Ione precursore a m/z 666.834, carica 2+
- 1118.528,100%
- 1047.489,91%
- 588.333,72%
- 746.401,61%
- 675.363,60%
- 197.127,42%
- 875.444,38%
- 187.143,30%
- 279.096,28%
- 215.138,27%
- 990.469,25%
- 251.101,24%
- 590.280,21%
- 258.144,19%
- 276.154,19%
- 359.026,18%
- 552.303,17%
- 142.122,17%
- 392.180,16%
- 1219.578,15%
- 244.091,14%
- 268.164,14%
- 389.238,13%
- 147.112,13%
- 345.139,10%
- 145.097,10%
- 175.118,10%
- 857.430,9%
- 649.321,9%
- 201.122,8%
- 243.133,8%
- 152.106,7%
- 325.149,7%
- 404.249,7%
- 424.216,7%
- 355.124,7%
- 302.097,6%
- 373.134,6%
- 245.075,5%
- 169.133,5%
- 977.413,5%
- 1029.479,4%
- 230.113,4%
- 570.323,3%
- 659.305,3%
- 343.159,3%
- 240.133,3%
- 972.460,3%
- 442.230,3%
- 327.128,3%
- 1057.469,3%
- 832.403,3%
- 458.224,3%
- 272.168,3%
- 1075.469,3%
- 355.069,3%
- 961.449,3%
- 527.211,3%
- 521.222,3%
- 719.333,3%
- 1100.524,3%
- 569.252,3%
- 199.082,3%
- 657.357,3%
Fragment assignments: 147.112 is y1 | 404.249 is y4 | 588.333 is y6 | 675.363 is y7 | 746.401 is y8 | 875.444 is y9 | 990.469 is y10 | 1047.489 is y11 | 1118.528 is y12 | 1219.578 is y13 | 215.138 is b2 | 458.224 is b5 | 570.323 is y6-H2O | 657.357 is y7-H2O | 857.430 is y9-H2O | 972.460 is y10-H2O | 1029.479 is y11-H2O | 1100.524 is y12-H2O | 197.127 is b2-H2O | 268.164 is b3-H2O | 569.252 is b6-H2O | 187.143 is a2 | 201.122 is int. TV | 230.113 is int. TAG | 240.133 is int. GTV-H2O | 244.091 is int. AGD | 245.075 is int. DE | 258.144 is int. GTV | 302.097 is int. GDE | 343.159 is int. ASPS | 345.139 is int. TAGD | 373.134 is int. AGDE | 442.230 is int. PSGTV
Sequence: LTAGDEASPSGTVK (confidence 99%)
Theoretical neutral mass: 1331.6569 Da; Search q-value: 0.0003; Stretches of unproven order: P9-S10, G11-V13

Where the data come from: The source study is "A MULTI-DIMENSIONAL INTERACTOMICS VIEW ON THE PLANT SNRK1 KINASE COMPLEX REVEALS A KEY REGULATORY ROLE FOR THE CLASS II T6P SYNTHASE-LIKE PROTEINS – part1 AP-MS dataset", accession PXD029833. Sample species: Arabidopsis thaliana. Protease: trypsin.